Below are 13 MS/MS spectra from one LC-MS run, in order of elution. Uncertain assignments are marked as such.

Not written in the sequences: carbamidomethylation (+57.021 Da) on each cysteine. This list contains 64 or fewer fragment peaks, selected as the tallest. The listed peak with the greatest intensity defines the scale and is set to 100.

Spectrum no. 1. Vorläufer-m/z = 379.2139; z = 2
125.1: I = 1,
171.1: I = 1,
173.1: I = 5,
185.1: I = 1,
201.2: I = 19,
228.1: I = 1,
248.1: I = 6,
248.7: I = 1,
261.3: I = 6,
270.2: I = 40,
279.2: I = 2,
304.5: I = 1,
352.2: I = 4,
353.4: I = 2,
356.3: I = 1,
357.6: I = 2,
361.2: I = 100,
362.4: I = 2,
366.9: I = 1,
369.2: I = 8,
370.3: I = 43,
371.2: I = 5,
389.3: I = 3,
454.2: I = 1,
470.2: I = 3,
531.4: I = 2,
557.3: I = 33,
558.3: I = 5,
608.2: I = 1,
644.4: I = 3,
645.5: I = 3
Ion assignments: [(369.2, "y3"), (470.2, "y4"), (557.3, "y5"), (279.2, "y5++"), (644.4, "y6"), (201.2, "b2"), (389.3, "b4"), (352.2, "y3-NH3"), (270.2, "b3-H2O"), (173.1, "a2"), (361.2, "a4"), (370.3, "p-H2O++"), (558.3, "y5 13C")]
Potential peptides:
1. ISSTPPR, probability 85%
Precursor neutral mass: 756.413 Da

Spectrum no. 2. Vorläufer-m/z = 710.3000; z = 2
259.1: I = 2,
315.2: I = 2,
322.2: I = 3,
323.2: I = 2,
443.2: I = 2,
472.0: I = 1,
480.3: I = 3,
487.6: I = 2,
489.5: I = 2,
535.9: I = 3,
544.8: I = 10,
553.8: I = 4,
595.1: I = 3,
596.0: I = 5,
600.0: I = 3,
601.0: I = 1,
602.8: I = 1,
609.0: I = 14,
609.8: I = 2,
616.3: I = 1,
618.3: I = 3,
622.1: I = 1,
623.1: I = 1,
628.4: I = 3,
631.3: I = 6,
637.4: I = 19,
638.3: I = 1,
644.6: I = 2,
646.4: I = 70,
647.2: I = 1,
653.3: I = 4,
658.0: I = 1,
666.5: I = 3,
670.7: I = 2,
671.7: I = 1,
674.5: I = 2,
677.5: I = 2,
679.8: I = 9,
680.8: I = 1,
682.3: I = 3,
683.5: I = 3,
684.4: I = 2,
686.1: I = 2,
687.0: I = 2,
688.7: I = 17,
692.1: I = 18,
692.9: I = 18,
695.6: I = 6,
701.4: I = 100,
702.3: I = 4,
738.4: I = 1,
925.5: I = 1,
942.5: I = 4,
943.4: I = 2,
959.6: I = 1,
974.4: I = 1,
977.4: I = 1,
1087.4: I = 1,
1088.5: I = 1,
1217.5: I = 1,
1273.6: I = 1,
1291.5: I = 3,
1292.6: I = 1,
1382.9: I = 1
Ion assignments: no ion series assigned
Potential peptides: unknown
Precursor neutral mass: 1418.585 Da

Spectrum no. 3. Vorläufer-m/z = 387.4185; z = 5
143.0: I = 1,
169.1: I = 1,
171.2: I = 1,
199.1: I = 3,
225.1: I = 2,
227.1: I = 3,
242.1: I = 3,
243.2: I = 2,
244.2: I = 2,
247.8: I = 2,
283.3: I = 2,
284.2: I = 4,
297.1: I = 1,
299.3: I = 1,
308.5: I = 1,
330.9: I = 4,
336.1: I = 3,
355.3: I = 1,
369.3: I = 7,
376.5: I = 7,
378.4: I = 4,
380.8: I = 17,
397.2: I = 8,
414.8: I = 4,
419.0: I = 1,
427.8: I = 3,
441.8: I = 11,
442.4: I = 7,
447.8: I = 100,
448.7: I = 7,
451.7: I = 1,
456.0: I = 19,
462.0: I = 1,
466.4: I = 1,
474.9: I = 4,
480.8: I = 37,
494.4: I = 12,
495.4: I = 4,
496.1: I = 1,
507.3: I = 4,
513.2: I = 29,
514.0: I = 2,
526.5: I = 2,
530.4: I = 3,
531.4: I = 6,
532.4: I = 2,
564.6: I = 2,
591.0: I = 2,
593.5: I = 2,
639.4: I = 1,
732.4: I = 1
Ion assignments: [(244.2, "y2"), (447.8, "y11+++"), (480.8, "y12+++"), (513.2, "y13+++"), (284.2, "b3"), (397.2, "b4"), (494.4, "b5"), (441.8, "y11-H2O+++"), (495.4, "b5 13C")]
Potential peptides:
1. LLGLPVVNHHTHEEIPK, probability 99%
Precursor neutral mass: 1932.056 Da

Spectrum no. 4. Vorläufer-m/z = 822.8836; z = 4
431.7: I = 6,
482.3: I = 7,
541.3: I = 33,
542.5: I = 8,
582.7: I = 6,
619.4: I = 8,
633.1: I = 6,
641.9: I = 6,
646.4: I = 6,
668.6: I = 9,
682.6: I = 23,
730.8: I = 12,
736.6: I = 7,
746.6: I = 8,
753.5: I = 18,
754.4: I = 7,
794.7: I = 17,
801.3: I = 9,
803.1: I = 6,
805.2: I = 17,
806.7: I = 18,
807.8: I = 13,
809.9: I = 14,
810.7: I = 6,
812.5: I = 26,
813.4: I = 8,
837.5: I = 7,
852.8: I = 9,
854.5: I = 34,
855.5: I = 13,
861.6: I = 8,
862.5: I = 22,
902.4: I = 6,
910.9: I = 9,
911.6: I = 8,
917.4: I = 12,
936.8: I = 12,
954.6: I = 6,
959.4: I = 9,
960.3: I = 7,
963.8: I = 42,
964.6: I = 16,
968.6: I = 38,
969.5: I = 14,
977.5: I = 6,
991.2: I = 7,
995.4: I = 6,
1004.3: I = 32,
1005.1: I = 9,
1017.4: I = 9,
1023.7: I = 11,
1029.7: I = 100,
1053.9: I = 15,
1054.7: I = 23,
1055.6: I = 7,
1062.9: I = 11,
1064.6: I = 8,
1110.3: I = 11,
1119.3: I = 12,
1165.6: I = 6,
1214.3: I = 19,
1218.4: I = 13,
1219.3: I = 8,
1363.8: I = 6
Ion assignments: [(482.3, "y4"), (619.4, "y5"), (862.5, "y8"), (431.7, "y8++"), (977.5, "y9"), (1064.6, "y10"), (1165.6, "y11"), (1363.8, "y13"), (682.6, "y13++"), (861.6, "y16++"), (968.6, "y18++"), (1004.3, "y19++"), (1054.7, "y20++"), (1119.3, "y21++"), (1218.4, "y23++"), (812.5, "y23+++"), (541.3, "b5"), (753.5, "b7"), (854.5, "b8"), (641.9, "b12++"), (963.8, "b18++"), (1062.9, "b20++"), (1214.3, "b23++"), (809.9, "b23+++"), (936.8, "b27+++"), (1110.3, "y21-H2O++"), (837.5, "b8-NH3"), (959.4, "y9-H2O or y18-H2O++"), (542.5, "b5 13C"), (754.4, "b7 13C"), (855.5, "b8 13C")]
Potential peptides:
1. DRGVLPDTPTETADVDKDPTTSDGSVHYDGK, probability 99%
Precursor neutral mass: 3287.505 Da

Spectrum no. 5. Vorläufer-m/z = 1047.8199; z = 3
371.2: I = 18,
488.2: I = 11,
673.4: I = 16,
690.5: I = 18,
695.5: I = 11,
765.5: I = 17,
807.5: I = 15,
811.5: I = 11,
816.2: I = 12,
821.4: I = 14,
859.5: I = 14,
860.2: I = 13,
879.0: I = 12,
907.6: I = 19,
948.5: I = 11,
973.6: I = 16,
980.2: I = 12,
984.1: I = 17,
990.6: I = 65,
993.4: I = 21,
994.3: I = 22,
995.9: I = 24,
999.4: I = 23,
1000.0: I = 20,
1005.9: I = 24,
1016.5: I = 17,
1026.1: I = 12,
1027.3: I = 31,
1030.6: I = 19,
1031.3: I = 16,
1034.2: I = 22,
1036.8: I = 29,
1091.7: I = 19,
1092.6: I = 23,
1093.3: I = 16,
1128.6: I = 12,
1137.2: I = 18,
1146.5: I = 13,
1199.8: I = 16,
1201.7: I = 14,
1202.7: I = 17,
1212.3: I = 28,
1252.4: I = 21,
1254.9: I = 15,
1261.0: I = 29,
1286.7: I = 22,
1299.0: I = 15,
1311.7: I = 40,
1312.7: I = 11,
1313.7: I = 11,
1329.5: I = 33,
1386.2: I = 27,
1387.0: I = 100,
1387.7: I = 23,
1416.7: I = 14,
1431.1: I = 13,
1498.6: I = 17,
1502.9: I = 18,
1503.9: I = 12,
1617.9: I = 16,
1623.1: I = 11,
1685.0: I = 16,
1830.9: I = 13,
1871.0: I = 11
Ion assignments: [(371.2, "y3"), (990.6, "y8"), (1091.7, "y9"), (1311.7, "y11"), (807.5, "b7"), (1199.8, "b11"), (1286.7, "b12"), (1502.9, "b14"), (859.5, "b16++"), (1830.9, "b17"), (1026.1, "b19++"), (1386.2, "b25++"), (1498.6, "b27++"), (999.4, "b27+++"), (1036.8, "y18-H2O++"), (1871.0, "b18-NH3"), (1201.7, "b22-H2O++"), (1312.7, "y11 13C"), (1503.9, "b14 13C")]
Potential peptides:
1. RYGPGYITSGFSSENTLGYTHMVHDSHK, probability 90%
Precursor neutral mass: 3140.438 Da

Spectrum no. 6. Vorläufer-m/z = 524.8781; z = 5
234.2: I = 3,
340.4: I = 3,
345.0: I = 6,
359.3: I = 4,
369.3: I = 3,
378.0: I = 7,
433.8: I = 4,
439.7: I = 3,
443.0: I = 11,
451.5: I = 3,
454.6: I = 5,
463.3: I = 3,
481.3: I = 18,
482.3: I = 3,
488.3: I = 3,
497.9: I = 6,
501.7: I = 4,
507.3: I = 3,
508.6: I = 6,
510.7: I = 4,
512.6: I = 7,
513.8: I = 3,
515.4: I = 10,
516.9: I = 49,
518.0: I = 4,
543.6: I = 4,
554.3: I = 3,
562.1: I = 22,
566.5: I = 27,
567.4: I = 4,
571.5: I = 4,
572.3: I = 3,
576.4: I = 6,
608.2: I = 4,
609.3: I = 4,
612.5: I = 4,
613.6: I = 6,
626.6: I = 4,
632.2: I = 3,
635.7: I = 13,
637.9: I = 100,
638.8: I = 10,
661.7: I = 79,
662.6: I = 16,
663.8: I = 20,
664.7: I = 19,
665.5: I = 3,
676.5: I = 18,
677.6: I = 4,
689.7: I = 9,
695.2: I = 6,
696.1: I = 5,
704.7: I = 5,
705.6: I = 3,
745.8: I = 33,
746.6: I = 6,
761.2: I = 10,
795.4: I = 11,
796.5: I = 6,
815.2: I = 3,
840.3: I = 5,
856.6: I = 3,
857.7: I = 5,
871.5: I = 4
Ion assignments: [(481.3, "y9++"), (516.9, "y10++"), (566.5, "y11++"), (676.5, "y13++"), (689.7, "y20+++"), (562.1, "b11++"), (635.7, "b12++"), (663.8, "b13++"), (443.0, "b13+++"), (745.8, "b14++")]
Potential peptides:
1. VRDLAGRPTVGFGYVAYATHEAAAK, probability 90%
Precursor neutral mass: 2619.354 Da

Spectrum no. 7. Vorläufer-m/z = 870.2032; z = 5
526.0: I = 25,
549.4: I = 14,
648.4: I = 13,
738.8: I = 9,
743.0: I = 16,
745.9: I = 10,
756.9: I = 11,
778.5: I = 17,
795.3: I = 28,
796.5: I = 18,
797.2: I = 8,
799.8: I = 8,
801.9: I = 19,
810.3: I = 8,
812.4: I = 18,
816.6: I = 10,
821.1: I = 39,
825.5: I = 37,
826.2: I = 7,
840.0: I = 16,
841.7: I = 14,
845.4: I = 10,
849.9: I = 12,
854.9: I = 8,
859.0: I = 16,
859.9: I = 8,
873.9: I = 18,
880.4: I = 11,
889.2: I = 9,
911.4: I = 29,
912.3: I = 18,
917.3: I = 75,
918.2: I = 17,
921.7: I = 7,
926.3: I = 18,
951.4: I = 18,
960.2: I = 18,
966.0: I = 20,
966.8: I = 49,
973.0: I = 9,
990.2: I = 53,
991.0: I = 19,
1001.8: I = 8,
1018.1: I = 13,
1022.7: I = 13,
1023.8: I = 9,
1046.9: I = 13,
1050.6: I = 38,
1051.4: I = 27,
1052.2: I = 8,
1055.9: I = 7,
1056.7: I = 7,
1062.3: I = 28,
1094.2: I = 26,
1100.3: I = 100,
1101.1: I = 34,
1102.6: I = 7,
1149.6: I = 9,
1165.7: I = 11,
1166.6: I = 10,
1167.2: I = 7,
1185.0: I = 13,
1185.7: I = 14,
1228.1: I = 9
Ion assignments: [(549.4, "y5"), (648.4, "y6"), (795.3, "y7"), (1050.6, "y10"), (526.0, "y10++"), (1165.7, "y11"), (799.8, "y15++"), (917.3, "b25+++"), (1100.3, "b30+++"), (990.2, "y27+++ or b27+++"), (796.5, "y7 13C"), (1051.4, "y10 13C")]
Potential peptides:
1. M(+15.99)GTPTHTPNELANRHEGETLEANTMFATNDPSAFVSDTVK, probability 65%
2. MGTPTHTPNELANRHEGETLEANTM(+15.99)FATNDPSAFVSDTVK, probability 25%
Precursor neutral mass: 4345.980 Da

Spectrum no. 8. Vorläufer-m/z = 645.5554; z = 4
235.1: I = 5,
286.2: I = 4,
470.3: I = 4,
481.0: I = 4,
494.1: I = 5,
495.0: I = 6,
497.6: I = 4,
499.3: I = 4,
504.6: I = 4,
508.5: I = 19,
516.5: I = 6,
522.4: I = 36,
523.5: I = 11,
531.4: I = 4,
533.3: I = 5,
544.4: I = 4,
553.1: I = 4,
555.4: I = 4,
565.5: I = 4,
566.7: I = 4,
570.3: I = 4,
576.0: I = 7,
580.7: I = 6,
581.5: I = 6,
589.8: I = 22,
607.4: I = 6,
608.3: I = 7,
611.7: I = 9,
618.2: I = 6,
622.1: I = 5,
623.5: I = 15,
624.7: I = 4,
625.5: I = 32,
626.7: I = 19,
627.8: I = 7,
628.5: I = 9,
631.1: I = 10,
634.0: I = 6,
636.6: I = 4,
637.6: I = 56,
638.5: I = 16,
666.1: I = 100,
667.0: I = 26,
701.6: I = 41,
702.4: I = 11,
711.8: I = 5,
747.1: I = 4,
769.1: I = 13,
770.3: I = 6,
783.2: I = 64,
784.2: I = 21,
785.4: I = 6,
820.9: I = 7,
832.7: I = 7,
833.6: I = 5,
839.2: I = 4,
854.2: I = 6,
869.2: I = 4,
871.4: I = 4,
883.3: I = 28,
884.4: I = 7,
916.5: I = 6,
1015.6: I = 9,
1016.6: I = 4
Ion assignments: [(666.1, "y11++"), (701.6, "y12++"), (783.2, "y13++"), (522.4, "y13+++"), (916.5, "b8"), (1015.6, "b9"), (508.5, "b9++"), (589.8, "b10++"), (625.5, "b11++"), (637.6, "y16+++ or y10++"), (1016.6, "b9 13C")]
Potential peptides:
1. GQHPSYDMVYAGPMPEIFPMRR, probability 90%
Precursor neutral mass: 2578.192 Da

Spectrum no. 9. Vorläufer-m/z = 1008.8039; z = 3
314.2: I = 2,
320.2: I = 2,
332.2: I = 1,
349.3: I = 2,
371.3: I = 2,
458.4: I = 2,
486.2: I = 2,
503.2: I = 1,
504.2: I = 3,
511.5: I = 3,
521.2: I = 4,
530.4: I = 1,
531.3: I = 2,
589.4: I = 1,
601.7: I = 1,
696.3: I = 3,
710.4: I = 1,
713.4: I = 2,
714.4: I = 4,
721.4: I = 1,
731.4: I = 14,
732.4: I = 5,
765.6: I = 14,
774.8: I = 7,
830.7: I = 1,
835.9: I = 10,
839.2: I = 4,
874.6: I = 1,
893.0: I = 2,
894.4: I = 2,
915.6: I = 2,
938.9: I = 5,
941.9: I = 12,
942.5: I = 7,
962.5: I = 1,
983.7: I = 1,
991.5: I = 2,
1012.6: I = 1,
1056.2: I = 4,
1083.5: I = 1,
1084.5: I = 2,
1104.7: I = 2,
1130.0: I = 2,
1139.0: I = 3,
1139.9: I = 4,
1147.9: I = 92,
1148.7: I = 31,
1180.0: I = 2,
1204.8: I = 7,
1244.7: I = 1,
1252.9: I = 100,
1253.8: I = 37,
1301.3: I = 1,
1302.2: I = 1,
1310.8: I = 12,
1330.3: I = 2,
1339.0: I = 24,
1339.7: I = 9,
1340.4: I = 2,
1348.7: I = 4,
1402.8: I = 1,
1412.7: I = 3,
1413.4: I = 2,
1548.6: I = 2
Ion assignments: [(511.5, "y4"), (774.8, "y12++"), (839.2, "y13++"), (938.9, "y15++"), (1147.9, "y19++"), (765.6, "y19+++"), (1252.9, "y21++"), (1339.0, "y23++"), (893.0, "y23+++"), (1412.7, "y24++"), (941.9, "y24+++"), (349.3, "b3"), (521.2, "b5"), (731.4, "b7"), (1348.7, "b13"), (504.2, "b5-NH3"), (713.4, "b7-H2O"), (714.4, "b7-NH3"), (732.4, "b7 13C")]
Potential peptides:
1. SNFGDPLPSSFAQEPYFEEEIEAHRK, probability 90%
Precursor neutral mass: 3023.390 Da

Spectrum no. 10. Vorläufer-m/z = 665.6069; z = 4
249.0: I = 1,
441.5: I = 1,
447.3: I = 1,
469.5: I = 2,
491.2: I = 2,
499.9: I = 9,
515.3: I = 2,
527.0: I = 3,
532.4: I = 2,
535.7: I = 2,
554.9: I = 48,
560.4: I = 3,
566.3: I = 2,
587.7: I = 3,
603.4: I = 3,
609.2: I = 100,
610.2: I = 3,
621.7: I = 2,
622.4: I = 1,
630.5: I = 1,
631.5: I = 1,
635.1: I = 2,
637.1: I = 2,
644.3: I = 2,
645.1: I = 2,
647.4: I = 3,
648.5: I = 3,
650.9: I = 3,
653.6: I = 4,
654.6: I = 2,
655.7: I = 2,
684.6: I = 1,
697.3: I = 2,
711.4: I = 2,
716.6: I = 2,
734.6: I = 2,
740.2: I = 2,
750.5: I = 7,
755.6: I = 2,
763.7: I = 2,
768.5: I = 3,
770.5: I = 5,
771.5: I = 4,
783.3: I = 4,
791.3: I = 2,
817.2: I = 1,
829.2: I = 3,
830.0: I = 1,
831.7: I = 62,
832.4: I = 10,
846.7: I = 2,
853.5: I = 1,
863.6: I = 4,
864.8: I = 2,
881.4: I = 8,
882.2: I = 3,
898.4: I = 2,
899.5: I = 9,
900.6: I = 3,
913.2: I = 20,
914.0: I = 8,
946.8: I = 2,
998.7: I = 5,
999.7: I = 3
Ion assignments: [(653.6, "y5"), (831.7, "y15++"), (554.9, "y15+++"), (881.4, "y16++"), (768.5, "b8"), (899.5, "b9"), (998.7, "b10"), (499.9, "b10++"), (763.7, "b15++"), (832.4, "y7-NH3"), (566.3, "b6-H2O"), (654.6, "y5 13C"), (900.6, "b9 13C"), (999.7, "b10 13C")]
Potential peptides:
1. EALQAALAMVPPGFEVADVPRPPQR, probability 90%
Precursor neutral mass: 2658.398 Da

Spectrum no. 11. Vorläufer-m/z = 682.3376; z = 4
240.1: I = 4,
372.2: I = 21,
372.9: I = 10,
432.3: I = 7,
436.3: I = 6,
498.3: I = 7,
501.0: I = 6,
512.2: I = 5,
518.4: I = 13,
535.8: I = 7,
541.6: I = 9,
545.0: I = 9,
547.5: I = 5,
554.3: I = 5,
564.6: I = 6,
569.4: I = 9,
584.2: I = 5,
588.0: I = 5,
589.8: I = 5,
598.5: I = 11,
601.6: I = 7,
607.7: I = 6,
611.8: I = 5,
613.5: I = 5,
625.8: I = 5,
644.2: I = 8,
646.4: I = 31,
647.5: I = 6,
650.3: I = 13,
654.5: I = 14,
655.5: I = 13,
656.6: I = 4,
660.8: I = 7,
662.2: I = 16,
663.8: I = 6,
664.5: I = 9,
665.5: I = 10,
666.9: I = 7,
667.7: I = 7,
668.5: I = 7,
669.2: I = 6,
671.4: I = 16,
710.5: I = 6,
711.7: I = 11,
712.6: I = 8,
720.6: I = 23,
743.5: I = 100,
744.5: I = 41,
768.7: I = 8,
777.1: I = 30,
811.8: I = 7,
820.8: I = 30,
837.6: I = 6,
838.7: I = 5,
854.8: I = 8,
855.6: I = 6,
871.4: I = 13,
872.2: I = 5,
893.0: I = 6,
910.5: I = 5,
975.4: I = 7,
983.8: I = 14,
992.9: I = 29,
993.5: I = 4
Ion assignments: [(646.4, "y5"), (743.5, "y6"), (372.2, "y6++"), (871.4, "y7"), (644.2, "y11++"), (598.5, "b11++"), (720.6, "b13++"), (777.1, "b14++"), (820.8, "b15++"), (992.9, "b18++"), (711.7, "b13-NH3++ or b13-H2O++"), (647.5, "y5 13C"), (744.5, "y6 13C")]
Potential peptides:
1. QLGMDHALEEALMLSSEQPPLNFR, probability 99%
Precursor neutral mass: 2725.321 Da

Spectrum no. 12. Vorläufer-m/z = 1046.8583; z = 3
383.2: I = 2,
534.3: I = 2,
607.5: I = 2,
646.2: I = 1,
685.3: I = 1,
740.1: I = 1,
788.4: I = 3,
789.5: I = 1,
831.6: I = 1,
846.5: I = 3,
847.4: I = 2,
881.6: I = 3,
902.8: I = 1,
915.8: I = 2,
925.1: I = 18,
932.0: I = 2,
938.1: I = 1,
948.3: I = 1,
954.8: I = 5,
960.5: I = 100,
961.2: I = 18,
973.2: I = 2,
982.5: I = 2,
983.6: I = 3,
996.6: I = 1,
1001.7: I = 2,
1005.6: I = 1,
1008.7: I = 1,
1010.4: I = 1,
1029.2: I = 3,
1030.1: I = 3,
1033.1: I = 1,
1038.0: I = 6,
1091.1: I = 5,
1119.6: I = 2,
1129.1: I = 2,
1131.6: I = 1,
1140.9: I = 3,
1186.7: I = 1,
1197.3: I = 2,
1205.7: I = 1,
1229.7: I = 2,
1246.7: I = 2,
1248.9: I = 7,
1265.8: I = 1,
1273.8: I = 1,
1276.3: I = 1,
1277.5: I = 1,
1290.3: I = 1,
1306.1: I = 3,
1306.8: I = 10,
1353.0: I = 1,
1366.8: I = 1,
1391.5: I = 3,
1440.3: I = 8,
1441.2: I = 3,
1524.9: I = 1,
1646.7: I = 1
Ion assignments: [(607.5, "y5"), (973.2, "y18++"), (1140.9, "y21++"), (1248.9, "y23++"), (1306.1, "y24++"), (1391.5, "y26++"), (960.5, "b9")]
Potential peptides:
1. LFPGIDSETYAALTSSVLSEEALHGLFDR, probability 90%
Precursor neutral mass: 3137.553 Da

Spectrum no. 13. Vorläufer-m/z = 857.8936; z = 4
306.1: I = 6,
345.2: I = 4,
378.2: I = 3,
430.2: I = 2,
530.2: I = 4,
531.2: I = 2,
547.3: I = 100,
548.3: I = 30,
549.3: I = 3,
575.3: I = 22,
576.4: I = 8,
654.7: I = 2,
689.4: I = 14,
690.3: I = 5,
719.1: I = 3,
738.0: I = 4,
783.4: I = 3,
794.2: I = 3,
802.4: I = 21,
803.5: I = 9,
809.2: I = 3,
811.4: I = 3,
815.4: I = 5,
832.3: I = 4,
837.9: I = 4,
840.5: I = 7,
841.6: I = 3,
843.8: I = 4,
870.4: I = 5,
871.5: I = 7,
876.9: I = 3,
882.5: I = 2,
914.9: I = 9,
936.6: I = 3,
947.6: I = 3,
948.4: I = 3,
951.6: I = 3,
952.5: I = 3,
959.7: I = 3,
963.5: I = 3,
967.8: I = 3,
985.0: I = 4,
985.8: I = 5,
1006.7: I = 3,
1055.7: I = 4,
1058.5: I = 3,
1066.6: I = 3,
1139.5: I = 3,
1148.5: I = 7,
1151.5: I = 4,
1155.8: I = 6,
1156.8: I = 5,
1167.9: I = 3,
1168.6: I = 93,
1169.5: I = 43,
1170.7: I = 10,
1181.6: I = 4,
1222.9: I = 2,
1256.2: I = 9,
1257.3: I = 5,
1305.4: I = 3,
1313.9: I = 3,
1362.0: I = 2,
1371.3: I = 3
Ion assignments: [(306.1, "y2"), (575.3, "y5"), (689.4, "y6"), (802.4, "y7"), (378.2, "b3"), (576.4, "y5 13C"), (690.3, "y6 13C"), (803.5, "y7 13C")]
Potential peptides:
1. VYDVLSENDDMFIWLCHTAMSVLNPGDMR, probability 90%
Precursor neutral mass: 3427.545 Da

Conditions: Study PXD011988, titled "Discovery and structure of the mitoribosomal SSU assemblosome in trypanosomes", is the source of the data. Sample: Trypanosoma brucei brucei TREU927. Conditions of this sample: strain: TREU927; material: affinity-purified mitoribosomal small subunit assembly intermediate. Protein digestion was performed with trypsin. Run on LTQ Orbitrap Elite. Fragment m/z values are accurate only to about 0.5.